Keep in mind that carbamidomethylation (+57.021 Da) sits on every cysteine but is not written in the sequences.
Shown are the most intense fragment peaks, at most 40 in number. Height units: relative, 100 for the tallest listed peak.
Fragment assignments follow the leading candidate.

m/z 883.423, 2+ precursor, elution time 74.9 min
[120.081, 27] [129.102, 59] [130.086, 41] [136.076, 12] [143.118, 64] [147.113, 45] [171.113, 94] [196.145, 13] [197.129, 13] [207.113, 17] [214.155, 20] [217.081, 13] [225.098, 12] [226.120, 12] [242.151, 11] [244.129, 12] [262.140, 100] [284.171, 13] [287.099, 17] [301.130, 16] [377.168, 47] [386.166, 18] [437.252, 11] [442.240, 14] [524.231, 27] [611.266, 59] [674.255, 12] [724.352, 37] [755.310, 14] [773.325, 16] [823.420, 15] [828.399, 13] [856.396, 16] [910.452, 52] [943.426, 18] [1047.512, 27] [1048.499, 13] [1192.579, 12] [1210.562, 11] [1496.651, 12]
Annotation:
  147.113 y1
  262.140 y2
  377.168 y3
  524.231 y4
  611.266 y5
  724.352 y6
  823.420 y7
  910.452 y8
  1047.512 y9
  1210.562 y10
  1496.651 y13
  171.113 b2
  856.396 b8
  943.426 b9
  129.102 y1-H2O
  130.086 y1-NH3
  244.129 y2-H2O
  143.118 a2
  828.399 a8
  225.098 int. HS
  287.099 int. GND
  301.130 int. YH
  386.166 int. VGND
  437.252 int. HSVL
  120.081 imm F
  136.076 imm Y
Peptide candidates:
1. VAVGNDYHSVLSFDDK - 99%
PTMs: none; Cleavages seen: 12 of 15; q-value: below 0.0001; Source protein: Peptidase B (pepB, B4EZU1); Location: 312-327; Taxon: Proteus mirabilis; Residues the ladder does not order: V1-A2, G4-D6

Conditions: Species listed for the study: Candida albicans and Proteus mirabilis HI4320. The sample: strain: HI4320; medium: KBM cell culture medium; treatment: none (unconditioned medium); time: 5 h. Protein cleavage by trypsin. The spectra were recorded on Q Exactive HF.